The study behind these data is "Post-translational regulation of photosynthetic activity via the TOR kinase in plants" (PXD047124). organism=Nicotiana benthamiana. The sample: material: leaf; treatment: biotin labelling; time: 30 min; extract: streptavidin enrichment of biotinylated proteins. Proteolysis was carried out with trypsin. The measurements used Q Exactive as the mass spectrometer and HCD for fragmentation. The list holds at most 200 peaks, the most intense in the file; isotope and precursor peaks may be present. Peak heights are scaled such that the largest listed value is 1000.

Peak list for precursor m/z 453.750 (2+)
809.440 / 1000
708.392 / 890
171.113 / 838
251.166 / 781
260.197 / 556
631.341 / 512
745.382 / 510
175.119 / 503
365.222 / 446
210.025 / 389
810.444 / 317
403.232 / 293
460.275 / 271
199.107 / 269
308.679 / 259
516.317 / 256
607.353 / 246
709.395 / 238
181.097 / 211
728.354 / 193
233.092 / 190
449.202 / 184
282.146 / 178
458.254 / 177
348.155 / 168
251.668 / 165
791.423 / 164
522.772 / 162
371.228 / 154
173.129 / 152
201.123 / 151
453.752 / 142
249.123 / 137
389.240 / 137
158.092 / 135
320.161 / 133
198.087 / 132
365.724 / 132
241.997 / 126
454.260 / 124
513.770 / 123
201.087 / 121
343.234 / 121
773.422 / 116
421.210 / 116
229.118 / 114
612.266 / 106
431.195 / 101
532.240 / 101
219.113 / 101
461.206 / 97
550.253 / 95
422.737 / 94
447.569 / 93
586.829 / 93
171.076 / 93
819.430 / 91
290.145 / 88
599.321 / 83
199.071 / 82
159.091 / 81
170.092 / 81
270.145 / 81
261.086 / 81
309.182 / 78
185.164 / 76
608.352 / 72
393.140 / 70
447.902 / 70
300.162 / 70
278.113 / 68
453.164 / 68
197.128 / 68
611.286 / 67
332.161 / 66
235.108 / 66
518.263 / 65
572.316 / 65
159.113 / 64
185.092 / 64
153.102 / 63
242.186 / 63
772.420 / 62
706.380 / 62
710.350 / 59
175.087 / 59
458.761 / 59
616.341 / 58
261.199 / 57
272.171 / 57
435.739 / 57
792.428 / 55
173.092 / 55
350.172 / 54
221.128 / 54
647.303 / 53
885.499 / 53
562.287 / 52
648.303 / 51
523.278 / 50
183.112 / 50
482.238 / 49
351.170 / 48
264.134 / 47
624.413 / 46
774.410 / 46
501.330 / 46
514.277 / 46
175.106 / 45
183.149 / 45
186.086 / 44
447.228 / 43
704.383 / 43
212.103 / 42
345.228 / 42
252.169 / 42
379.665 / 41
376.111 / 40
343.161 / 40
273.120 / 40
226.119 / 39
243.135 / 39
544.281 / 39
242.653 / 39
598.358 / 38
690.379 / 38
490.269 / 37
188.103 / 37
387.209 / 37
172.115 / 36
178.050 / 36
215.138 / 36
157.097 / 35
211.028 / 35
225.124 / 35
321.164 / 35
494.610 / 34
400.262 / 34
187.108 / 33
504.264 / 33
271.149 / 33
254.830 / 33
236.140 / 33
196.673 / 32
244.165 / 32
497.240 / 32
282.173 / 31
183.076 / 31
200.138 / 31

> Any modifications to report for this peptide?
Nope.

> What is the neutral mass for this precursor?
In daltons, 905.485, from (m/z − 1.00728) × 2.

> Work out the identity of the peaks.
260.197: y(2) +LK; 389.240: y(3) +E; 460.275: y(4) +A; 708.392: y(6) +TF; 809.440: y(7) +T; 199.107: b(2) +PT; 447.228: b(4) +TF; 518.263: b(5) +A; 647.303: b(6) +E; 242.186: y(2)-H2O; 371.228: y(3)-H2O; 690.379: y(6)-H2O; 791.423: y(7)-H2O; 181.097: b(2)-H2O; 282.146: b(3)-H2O; 171.113: a(2); 490.269: a(5); 453.752: precursor(2+); 320.161: int(TFA); 332.161: int(TTF-H2O); 348.155: int(FAE); 350.172: int(TTF); 421.210: int(TTFA); 449.202: int(TFAE); 172.115: a(2) iso1; 261.199: y(2) iso1; 321.164: int(TFA) iso1; 709.395: y(6) iso1; 792.428: y(7)-H2O iso1; 810.444: y(7) iso1

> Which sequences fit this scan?
PTTFAELK
Reliability: near certain, 99%